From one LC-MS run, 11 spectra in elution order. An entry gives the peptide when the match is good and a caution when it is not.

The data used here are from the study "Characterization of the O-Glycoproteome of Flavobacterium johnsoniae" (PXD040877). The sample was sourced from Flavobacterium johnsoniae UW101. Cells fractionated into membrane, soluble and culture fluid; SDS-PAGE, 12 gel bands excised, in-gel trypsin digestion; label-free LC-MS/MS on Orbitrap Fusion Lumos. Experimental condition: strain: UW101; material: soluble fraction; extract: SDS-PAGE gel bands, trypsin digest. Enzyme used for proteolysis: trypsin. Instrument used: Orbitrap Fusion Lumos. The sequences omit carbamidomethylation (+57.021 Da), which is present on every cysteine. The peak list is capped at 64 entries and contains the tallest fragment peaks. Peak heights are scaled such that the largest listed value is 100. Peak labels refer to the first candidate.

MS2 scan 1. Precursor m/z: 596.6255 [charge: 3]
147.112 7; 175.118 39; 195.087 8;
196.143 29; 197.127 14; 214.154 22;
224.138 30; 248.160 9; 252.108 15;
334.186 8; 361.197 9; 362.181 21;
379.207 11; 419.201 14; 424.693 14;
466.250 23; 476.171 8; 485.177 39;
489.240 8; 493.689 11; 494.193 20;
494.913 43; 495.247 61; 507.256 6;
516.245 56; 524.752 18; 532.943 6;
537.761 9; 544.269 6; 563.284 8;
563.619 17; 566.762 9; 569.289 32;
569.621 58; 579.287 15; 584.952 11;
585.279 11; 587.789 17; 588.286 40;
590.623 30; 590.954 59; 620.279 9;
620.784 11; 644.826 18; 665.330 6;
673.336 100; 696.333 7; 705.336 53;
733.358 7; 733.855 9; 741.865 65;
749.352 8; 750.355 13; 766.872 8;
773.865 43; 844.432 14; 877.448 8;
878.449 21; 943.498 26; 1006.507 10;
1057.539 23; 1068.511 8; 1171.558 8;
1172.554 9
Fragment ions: 175.118 -> y1 | 466.250 -> y4 | 620.279 -> y10^2 | 705.336 -> y12^2 | 773.865 -> y13^2 | 516.245 -> y13^3 | 379.207 -> b3 | 588.286 -> y10-64^2 | 673.336 -> y12-64^2 | 696.333 -> y12-18^2 | 741.865 -> y13-64^2 | 224.138 -> b2-18 | 361.197 -> b3-18 | 362.181 -> b3-17 | 419.201 -> b4-17 | 214.154 -> a2 | 590.623 -> precursor-18^3 | 590.954 -> precursor-17^3 | 620.784 -> y10^2 M+1
Call: QLHGLTM[Oxidation]H[Oxidation]SERPGHR
Chance of being right: 30%
Close rivals: QLHGLTM[Oxidation]HSERP[Oxidation]GHR [5%]

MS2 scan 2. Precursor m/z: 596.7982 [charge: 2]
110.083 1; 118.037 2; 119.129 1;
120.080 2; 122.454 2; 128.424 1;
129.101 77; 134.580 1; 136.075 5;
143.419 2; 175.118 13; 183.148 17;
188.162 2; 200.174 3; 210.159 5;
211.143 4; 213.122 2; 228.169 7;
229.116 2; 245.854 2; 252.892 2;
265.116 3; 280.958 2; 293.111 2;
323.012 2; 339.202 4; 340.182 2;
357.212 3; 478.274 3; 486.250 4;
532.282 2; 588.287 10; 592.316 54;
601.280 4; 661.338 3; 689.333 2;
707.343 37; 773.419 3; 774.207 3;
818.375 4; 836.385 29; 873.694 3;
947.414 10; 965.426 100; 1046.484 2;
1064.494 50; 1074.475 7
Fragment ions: 175.118 -> y1 | 478.274 -> y4 | 592.316 -> y5 | 707.343 -> y6 | 836.385 -> y7 | 965.426 -> y8 | 1064.494 -> y9 | 228.169 -> b2 | 357.212 -> b3 | 486.250 -> b4 | 601.280 -> b5 | 818.375 -> y7-18 | 947.414 -> y8-18 | 1046.484 -> y9-18 | 210.159 -> b2-18 | 211.143 -> b2-17 | 339.202 -> b3-18 | 340.182 -> b3-17 | 200.174 -> a2 | 588.287 -> precursor-17^2 | 229.116 -> VE internal | 120.080 -> imm(F)
Call: KVEEN[Deamidated]NFGVR
Chance of being right: 99%
Intensity explained: 70% | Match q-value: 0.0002

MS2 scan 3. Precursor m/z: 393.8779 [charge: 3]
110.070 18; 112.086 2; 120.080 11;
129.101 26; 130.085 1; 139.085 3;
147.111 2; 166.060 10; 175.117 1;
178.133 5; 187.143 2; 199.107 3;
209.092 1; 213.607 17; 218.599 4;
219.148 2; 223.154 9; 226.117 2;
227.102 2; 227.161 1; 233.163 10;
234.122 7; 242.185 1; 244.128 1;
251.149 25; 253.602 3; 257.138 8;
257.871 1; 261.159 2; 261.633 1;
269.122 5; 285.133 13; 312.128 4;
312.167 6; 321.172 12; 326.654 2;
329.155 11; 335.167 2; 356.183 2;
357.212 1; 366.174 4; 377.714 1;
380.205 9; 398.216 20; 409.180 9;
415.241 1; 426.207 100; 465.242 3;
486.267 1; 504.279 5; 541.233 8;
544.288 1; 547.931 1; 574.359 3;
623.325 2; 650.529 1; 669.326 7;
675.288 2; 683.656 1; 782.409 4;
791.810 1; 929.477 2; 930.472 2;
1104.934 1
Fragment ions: 175.117 -> y1 | 329.155 -> y3 | 426.207 -> y4 | 213.607 -> y4^2 | 541.233 -> y5 | 669.326 -> y6 | 335.167 -> y6^2 | 782.409 -> y7 | 929.477 -> y8 | 465.242 -> y8^2 | 356.183 -> y9^3 | 251.149 -> b2 | 398.216 -> b3 | 377.714 -> b6^2 | 312.128 -> y3-17 | 409.180 -> y4-17 | 326.654 -> y6-17^2 | 380.205 -> b3-18 | 930.472 -> b8-18 | 223.154 -> a2 | 233.163 -> FI-28 internal | 242.185 -> IK internal | 244.128 -> KD internal | 257.138 -> HF-28 internal | 261.159 -> FI internal | 285.133 -> HF internal | 357.212 -> IKD internal | 504.279 -> FIKD internal | 110.070 -> imm(H) | 112.086 -> imm(R-17) | 120.080 -> imm(F)
Call: LHFIKDPD[Dehydrated]GR
Chance of being right: 90%
Intensity explained: 72% | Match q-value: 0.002

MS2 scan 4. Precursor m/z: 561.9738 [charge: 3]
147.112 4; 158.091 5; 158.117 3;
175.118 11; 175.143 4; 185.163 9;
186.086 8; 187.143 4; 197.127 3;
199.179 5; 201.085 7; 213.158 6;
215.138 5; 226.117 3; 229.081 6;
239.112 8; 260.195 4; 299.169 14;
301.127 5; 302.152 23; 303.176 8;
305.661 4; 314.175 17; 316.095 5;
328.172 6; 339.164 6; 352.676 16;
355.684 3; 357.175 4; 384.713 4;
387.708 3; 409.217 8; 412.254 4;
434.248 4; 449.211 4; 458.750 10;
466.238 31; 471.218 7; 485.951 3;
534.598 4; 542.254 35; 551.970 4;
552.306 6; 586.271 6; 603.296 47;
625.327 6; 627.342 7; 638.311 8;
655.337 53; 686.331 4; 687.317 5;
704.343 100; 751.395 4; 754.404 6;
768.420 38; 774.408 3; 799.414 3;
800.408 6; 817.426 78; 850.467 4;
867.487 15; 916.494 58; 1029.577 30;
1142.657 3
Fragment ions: 175.118 -> y1 | 303.176 -> y2 | 466.238 -> y3 | 603.296 -> y4 | 302.152 -> y4^2 | 704.343 -> y5 | 352.676 -> y5^2 | 817.426 -> y6 | 409.217 -> y6^2 | 916.494 -> y7 | 458.750 -> y7^2 | 1029.577 -> y8 | 1142.657 -> y9 | 485.951 -> y12^3 | 229.081 -> b2 | 357.175 -> b3 | 471.218 -> b4 | 542.254 -> b5 | 655.337 -> b6 | 328.172 -> b6^2 | 768.420 -> b7 | 384.713 -> b7^2 | 867.487 -> b8 | 434.248 -> b8^2 | 158.091 -> y1-17 | 449.211 -> y3-17 | 586.271 -> y4-17 | 686.331 -> y5-18 | 687.317 -> y5-17 | 799.414 -> y6-18 | 800.408 -> y6-17 | 339.164 -> b3-18 | 638.311 -> b6-17 | 751.395 -> b7-17 | 850.467 -> b8-17 | 201.085 -> a2 | 627.342 -> a6 | 185.163 -> IV-28 internal | 186.086 -> NA internal | 187.143 -> IT-28 internal | 197.127 -> IT-18 internal | 213.158 -> IV internal | 215.138 -> IT internal | 239.112 -> TH internal | 299.169 -> NAI internal | 301.127 -> HY internal | 412.254 -> NAII internal
Call: [Delta:H(2)C(2)]-SDKNAIIVITHYQR
Chance of being right: 80%

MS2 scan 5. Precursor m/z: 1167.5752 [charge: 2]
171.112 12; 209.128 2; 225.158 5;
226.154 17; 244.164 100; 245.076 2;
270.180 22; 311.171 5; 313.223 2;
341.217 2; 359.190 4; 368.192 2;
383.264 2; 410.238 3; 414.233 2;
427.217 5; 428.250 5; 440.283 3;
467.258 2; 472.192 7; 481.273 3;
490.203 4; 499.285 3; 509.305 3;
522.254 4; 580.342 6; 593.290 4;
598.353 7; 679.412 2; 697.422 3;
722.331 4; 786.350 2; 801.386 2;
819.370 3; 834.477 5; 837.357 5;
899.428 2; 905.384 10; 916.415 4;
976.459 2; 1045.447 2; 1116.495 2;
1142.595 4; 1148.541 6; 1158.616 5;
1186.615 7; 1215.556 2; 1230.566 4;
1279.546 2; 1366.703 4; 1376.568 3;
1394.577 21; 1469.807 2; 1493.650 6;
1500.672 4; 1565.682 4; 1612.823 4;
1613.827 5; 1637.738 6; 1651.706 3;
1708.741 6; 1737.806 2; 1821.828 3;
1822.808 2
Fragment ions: 244.164 -> y2 | 359.190 -> y3 | 522.254 -> y4 | 593.290 -> y5 | 722.331 -> y6 | 837.357 -> y7 | 1148.541 -> y10 | 1500.672 -> y14 | 1637.738 -> y15 | 819.370 -> y15^2 | 171.112 -> b2 | 270.180 -> b3 | 383.264 -> b4 | 440.283 -> b5 | 598.353 -> b7 | 697.422 -> b8 | 834.477 -> b9 | 1186.615 -> b13 | 1612.823 -> b17 | 226.154 -> y2-18 | 509.305 -> b6-18 | 580.342 -> b7-18 | 679.412 -> b8-18 | 1366.703 -> b15-18 | 1158.616 -> a13 | 245.076 -> DE internal | 427.217 -> PTID internal | 1613.827 -> b17 M+1
Call: AVVLGSAVHN[Ammonia-loss]GPTPTIDEAYDPK
Chance of being right: 70%

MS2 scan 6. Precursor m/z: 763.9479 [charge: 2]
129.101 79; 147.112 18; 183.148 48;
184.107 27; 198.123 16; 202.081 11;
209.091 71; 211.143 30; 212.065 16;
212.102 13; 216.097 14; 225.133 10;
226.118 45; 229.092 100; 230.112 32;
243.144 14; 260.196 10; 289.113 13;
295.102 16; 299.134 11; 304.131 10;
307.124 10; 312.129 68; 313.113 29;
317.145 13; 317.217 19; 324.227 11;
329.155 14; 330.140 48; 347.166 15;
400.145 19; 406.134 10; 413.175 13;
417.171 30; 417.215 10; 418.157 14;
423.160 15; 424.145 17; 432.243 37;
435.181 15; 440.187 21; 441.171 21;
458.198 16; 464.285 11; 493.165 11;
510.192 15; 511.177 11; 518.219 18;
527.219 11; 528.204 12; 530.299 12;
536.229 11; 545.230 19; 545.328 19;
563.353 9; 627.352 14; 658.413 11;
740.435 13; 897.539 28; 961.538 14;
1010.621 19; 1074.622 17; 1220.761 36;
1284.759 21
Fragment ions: 147.112 -> y1 | 260.196 -> y2 | 317.217 -> y3 | 432.243 -> y4 | 545.328 -> y5 | 658.413 -> y6 | 961.538 -> y9 | 1074.622 -> y10 | 1284.759 -> y12 | 243.144 -> b2 | 129.101 -> y1-18 | 897.539 -> y9-64 | 1010.621 -> y10-64 | 1220.761 -> y12-64 | 225.133 -> b2-18 | 226.118 -> b2-17
Call: NKPILGM[Oxidation]VIIN[Deamidated]GLK
Chance of being right: 99%
Intensity explained: 28% | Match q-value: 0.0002

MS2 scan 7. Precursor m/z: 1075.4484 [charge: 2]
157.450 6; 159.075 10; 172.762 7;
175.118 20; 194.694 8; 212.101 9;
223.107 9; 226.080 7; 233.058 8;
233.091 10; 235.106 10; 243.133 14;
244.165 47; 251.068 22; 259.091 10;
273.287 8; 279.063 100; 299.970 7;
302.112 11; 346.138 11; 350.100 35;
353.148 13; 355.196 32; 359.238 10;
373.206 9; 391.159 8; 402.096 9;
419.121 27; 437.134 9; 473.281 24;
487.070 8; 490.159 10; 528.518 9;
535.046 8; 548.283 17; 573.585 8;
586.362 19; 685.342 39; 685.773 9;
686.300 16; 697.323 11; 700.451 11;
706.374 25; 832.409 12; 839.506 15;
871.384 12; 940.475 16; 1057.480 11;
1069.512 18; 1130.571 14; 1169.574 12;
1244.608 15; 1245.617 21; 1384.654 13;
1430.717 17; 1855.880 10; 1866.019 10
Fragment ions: 244.165 -> y2 | 373.206 -> y3 | 706.374 -> y6 | 940.475 -> y8 | 1069.512 -> y9 | 1384.654 -> y12 | 279.063 -> b2 | 350.100 -> b3 | 437.134 -> b4 | 355.196 -> y3-18 | 419.121 -> b4-18 | 490.159 -> b5-18 | 251.068 -> a2 | 159.075 -> AS internal | 235.106 -> SF internal | 243.133 -> LE internal | 259.091 -> EE internal
Call: M[Dioxidation]DASAEETDVESFGYLEPK
Chance of being right: 85%
Intensity explained: 45% | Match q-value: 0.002

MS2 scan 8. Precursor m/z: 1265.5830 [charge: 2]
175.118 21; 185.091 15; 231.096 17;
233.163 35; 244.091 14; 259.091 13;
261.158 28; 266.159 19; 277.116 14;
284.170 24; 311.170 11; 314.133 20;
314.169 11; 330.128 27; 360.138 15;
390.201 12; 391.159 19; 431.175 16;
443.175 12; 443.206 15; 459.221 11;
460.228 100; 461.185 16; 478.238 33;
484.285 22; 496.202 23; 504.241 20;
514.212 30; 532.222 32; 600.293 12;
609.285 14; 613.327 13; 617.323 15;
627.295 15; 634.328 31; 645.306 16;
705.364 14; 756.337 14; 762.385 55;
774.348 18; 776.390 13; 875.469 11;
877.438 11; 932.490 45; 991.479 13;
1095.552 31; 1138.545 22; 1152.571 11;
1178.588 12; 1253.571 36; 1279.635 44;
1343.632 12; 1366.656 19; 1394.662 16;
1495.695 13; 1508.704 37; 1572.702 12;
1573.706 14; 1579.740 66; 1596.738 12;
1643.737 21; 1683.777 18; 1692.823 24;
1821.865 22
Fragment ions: 175.118 -> y1 | 478.238 -> y3 | 634.328 -> y5 | 705.364 -> y6 | 762.385 -> y7 | 875.469 -> y8 | 932.490 -> y9 | 1095.552 -> y10 | 1343.632 -> y12 | 1572.702 -> y14 | 1643.737 -> y15 | 461.185 -> b4 | 532.222 -> b5 | 645.306 -> b6 | 774.348 -> b7 | 460.228 -> y3-18 | 1178.588 -> y11-64 | 1279.635 -> y12-64 | 1394.662 -> y13-64 | 1508.704 -> y14-64 | 1579.740 -> y15-64 | 1692.823 -> y16-64 | 1821.865 -> y17-64 | 185.091 -> b2-18 | 314.133 -> b3-18 | 443.175 -> b4-18 | 514.212 -> b5-18 | 627.295 -> b6-18 | 756.337 -> b7-18 | 231.096 -> TE internal | 259.091 -> EE internal | 314.169 -> EAI internal | 330.128 -> EEA internal | 360.138 -> TEE internal | 431.175 -> TEEA internal | 1573.706 -> y14 M+1
Call: TTEEAIEIANDTM[Oxidation]YGLGAGVW[Oxidation]TR
Chance of being right: 75%

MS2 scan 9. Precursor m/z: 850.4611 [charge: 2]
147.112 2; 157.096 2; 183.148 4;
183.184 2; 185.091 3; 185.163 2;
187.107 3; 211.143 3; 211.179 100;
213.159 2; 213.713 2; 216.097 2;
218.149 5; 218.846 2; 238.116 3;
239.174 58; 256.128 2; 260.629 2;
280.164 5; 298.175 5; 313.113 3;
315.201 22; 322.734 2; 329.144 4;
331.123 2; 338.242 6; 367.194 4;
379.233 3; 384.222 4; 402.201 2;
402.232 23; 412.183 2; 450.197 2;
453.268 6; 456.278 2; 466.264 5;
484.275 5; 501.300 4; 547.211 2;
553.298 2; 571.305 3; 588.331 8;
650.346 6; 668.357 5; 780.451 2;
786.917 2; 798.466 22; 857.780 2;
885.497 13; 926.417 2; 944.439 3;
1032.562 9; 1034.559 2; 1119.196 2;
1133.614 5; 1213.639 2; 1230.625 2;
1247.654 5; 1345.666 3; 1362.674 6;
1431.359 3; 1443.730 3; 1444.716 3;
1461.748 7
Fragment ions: 147.112 -> y1 | 218.149 -> y2 | 315.201 -> y3 | 402.232 -> y4 | 501.300 -> y5 | 588.331 -> y6 | 798.466 -> y8 | 885.497 -> y9 | 1032.562 -> y10 | 1133.614 -> y11 | 1247.654 -> y12 | 1362.674 -> y13 | 1461.748 -> y14 | 239.174 -> b2 | 338.242 -> b3 | 453.268 -> b4 | 668.357 -> b6 | 298.175 -> y3-17 | 384.222 -> y4-18 | 484.275 -> y5-17 | 571.305 -> y6-17 | 780.451 -> y8-18 | 1230.625 -> y12-17 | 1345.666 -> y13-17 | 1443.730 -> y14-18 | 1444.716 -> y14-17 | 650.346 -> b6-18 | 211.179 -> a2 | 157.096 -> SP-28 internal | 183.148 -> PL-28 internal | 185.091 -> SP internal | 187.107 -> SV internal | 211.143 -> PL internal | 216.097 -> NT internal | 238.116 -> SPA-18 internal | 256.128 -> SPA internal | 313.113 -> DNT-18 internal | 329.144 -> VDN internal | 331.123 -> DNT internal | 450.197 -> NTFS internal
Call: [Delta:H(2)C(2)]-LVVDNTFSPLSVSPAK
Chance of being right: 85%
Intensity explained: 86% | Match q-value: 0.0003

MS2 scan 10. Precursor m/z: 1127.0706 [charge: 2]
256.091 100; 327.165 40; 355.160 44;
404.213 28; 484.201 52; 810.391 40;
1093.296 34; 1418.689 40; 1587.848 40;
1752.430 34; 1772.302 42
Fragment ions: 256.091 -> b2 | 355.160 -> b3 | 484.201 -> b4 | 810.391 -> b7 | 327.165 -> a3
Call: [Delta:H(2)C(2)]-NDVELNVLQEYFLTIAM[Oxidation]AK
Chance of being right: 40%

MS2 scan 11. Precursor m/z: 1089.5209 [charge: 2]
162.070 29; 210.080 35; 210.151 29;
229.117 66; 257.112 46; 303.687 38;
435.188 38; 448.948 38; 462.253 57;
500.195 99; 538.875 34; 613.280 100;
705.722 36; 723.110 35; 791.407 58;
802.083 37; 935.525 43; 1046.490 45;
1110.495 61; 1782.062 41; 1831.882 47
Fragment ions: 462.253 -> y4 | 791.407 -> y7 | 1110.495 -> y10 | 257.112 -> b2 | 500.195 -> b4 | 613.280 -> b5 | 1046.490 -> y10-64 | 229.117 -> a2
Call: [Acetyl]-DVENILQTLGM[Oxidation]DLTDDSIK
Chance of being right: 40%